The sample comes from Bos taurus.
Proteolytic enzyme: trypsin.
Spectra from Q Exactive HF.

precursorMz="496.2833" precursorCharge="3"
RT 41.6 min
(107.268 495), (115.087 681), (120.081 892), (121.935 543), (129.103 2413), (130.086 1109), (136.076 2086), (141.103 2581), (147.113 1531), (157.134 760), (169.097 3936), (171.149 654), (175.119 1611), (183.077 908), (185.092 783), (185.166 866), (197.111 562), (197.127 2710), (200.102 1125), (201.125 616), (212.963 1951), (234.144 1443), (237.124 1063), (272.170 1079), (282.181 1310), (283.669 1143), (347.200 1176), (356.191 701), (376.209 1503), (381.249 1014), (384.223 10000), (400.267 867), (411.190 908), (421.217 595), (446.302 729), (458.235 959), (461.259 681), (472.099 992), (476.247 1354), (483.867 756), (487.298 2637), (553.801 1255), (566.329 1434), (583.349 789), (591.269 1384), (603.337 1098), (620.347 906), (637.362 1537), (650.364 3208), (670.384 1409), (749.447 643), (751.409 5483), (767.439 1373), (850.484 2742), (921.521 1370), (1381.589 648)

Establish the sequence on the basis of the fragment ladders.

Precursor at m/z 496.2833 and 3+, hence neutral mass 1485.828 Da.

From the C-terminus, the y series, with water plus one proton (19.018) as its origin:
y1 175.119: +156.101 = R
y2 272.170: +97.051 = P
y3 400.267: +128.097 = K
y4 487.298: +87.031 = S
y5 650.364: +163.066 = Y
y6 751.409: +101.045 = T
y7 850.484: +99.075 = V
y8 921.521: +71.037 = A
Intact peptide (MH+) less the final y ion: 565.31 = an unassigned stretch

b series, N-terminal end first, starting from the mass of a proton (1.007):
b2 169.097: +168.090 = perhaps A + P (order unknown)
b3 282.181: +113.084 = L/I
b4 381.249: +99.068 = V
b6 566.329: +185.080 = perhaps A + N, or G + Q (order unknown)
b7 637.362: +71.033 = A

What the steps support is (168.090 Da)LV(185.080 Da)AVTYSKPR; they leave the rest open. Any L could be I.

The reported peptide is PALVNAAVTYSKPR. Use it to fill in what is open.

168.090 Da is PA, whose residues add up to 168.090.
185.080 Da is NA, whose residues add up to 185.080.
Calculated mass 1485.830 Da; observed 1485.828 Da.

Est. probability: 0.99
Peak labels:
imm Y	136.076
a2	141.103
b2	169.097
y1	175.119
VT internal	201.125
y2	272.170
b3	282.181
VNAA internal	356.191
y6²⁺	376.209
b4	381.249
y3	400.267
y8²⁺	461.259
YSKP internal	476.247
y4	487.298
y10²⁺	553.801
b6	566.329
y11²⁺	603.337
b7-NH3	620.347
b7	637.362
y5	650.364
y6	751.409
y7	850.484
y8	921.521